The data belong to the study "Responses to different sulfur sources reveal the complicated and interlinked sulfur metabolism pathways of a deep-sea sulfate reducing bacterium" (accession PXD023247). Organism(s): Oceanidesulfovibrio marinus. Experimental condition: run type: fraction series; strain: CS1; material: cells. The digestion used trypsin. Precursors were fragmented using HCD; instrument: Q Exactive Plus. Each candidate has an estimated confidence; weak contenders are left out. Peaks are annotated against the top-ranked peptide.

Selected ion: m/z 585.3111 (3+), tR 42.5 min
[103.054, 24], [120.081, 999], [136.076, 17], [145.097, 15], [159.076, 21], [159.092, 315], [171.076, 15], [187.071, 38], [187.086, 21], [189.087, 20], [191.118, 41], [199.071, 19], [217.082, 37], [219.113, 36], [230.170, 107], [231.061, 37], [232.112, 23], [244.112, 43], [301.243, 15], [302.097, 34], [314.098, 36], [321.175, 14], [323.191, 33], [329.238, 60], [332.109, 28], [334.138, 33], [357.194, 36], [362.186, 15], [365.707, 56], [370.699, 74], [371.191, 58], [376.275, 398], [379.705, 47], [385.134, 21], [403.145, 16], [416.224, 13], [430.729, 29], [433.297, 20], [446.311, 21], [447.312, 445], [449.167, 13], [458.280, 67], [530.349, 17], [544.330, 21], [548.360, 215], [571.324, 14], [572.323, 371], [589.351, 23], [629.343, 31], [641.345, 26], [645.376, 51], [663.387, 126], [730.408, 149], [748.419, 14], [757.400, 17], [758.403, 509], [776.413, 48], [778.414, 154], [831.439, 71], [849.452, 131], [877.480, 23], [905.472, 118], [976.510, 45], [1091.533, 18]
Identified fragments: imm. F 120.081, b4 758.403, y2 447.312, y1 376.275, b3 572.323, imm. W 159.092, y3 548.360, y5 778.414, a4 730.408, y6 849.452, y4 663.387, b5 905.472, whole tag 230.170, y6-H2O 831.439, b2 458.280, b1 329.238, y4-H2O 645.376, b6 976.510, int(FA-CO) 191.118, int(AD) 187.071, int(DD) 231.061, int(DT) 217.082, int(DDT-H2O) 314.098, int(FA) 219.113, int(ADD) 302.097, int(FAD) 334.138, y4-H2O(2+) 323.191, int(DDT) 332.109, a5 877.480, a3 544.330, int(AD-CO) 159.076, int(DT-CO) 189.087, int(DT-H2O) 199.071, b7 1091.533, y3-H2O 530.349, int(ADDT) 403.145, a1 301.243, int(FADD) 449.167, y6-H2O(2+) 416.224
First choice: [+229.1629]-VENWFADDTAK[+229.1629] (0.99)
Modified residues: a TMT 6/10/11-plex tag on the N-terminus and a TMT 6/10/11-plex tag on K11
Formula: C74[13C]8H122N16[15N]2O24
Theoretical neutral mass: 1752.9088 Da
Precursor error: +1.5 ppm
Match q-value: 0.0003
Protein match: Transketolase (tkt, A0A6P1ZK50)
Protein positions: 196-206
Organism: Oceanidesulfovibrio marinus
Stretches of unproven order: none